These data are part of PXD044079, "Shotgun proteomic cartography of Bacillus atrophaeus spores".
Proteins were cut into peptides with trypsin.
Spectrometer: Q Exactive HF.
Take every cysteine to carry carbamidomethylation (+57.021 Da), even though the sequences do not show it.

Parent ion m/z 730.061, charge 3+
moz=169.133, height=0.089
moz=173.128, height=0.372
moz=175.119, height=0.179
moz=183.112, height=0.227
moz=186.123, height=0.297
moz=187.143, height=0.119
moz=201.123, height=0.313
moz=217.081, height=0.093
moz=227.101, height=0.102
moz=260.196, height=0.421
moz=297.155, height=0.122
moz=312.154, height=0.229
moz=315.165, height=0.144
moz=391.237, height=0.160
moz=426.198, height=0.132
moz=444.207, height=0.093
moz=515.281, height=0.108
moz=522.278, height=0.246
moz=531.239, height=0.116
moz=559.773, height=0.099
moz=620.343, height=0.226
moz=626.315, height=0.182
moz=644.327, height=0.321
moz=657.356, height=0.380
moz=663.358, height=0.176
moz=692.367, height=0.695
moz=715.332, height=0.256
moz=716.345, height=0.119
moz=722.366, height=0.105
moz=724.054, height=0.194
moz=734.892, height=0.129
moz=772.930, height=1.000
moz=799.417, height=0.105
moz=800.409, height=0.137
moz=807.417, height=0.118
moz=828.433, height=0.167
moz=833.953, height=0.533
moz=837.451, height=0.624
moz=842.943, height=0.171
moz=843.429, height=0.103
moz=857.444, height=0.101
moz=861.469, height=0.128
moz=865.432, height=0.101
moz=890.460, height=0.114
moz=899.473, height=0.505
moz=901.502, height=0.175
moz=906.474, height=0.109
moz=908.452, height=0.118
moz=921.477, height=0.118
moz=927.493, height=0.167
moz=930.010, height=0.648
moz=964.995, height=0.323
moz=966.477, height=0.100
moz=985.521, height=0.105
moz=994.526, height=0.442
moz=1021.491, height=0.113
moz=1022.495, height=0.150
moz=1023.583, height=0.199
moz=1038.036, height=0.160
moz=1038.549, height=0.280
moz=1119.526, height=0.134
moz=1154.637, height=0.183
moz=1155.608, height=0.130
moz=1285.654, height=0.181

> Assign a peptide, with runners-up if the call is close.
#1 LSEGKEPLTVRDVLEMMIK	99%

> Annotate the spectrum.
772.930  y13++
692.367  y18+++
930.010  y16++
837.451  y14++
833.953  b15++
899.473  b16++
994.526  y17++
260.196  y2
173.128  a2
964.995  b17++
644.327  b6
201.123  b2
186.123  GK internal
522.278  y4
312.154  b3-H2O
183.112  b2-H2O
620.343  y16+++
724.054  prec-H2O+++
626.315  b6-H2O
663.358  b12++
901.502  y15++
391.237  y3
315.165  EGK internal
297.155  EGK-H2O internal
890.460  b16-H2O++
515.281  b5
985.521  y17-H2O++
227.101  EP internal
217.081  SE internal
444.207  EGKE internal